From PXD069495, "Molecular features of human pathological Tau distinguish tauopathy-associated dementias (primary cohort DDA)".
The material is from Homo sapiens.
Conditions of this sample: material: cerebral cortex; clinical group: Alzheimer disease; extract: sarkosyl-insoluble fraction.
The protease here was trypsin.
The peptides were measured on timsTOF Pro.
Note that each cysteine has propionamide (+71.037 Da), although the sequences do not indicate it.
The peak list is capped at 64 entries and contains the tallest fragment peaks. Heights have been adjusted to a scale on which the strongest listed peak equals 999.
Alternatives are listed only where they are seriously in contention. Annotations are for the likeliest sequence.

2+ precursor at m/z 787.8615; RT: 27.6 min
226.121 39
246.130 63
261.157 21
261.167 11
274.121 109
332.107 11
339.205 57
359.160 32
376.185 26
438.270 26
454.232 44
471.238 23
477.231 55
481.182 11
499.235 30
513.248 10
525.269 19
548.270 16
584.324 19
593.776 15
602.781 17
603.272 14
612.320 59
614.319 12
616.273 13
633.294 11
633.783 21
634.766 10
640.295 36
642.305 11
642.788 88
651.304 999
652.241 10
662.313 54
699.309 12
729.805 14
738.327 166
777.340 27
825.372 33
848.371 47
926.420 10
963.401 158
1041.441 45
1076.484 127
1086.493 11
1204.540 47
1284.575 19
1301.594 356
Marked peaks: 261.157 (y2), 376.185 (y3), 477.231 (y4), 548.270 (y5), 662.313 (y6), 777.340 (y7), 848.371 (y8), 963.401 (y9), 1076.484 (y10), 1204.540 (y11), 602.781 (y11 2+), 1301.594 (y12), 651.304 (y12 2+), 738.327 (y13 2+), 274.121 (b2), 499.235 (b4), 612.320 (b5), 359.160 (y3-NH3), 593.776 (y11-H2O 2+), 1284.575 (y12-NH3), 642.305 (y12-H2O 2+), 642.788 (y12-NH3 2+), 729.805 (y13-NH3 2+), 246.130 (a2), 471.238 (a4), 584.324 (a5), 226.121 (int. PQ), 339.205 (int. PQI), 454.232 (int. PQID), 513.248 (int. CPQI), 525.269 (int. PQIDA), 640.295 (int. PQIDAD)
Candidates:
  VCPQIDADNATDNK (secure)
Elemental formula: C63H103N19O26S
Calculated mass: 1573.7042 Da
Mass error: +2.7 ppm
Explained intensity: 92%
Protein: Kinesin-like protein KIF21A (KIF21A, Q7Z4S6)
Location: 239-252
Taxon: Homo sapiens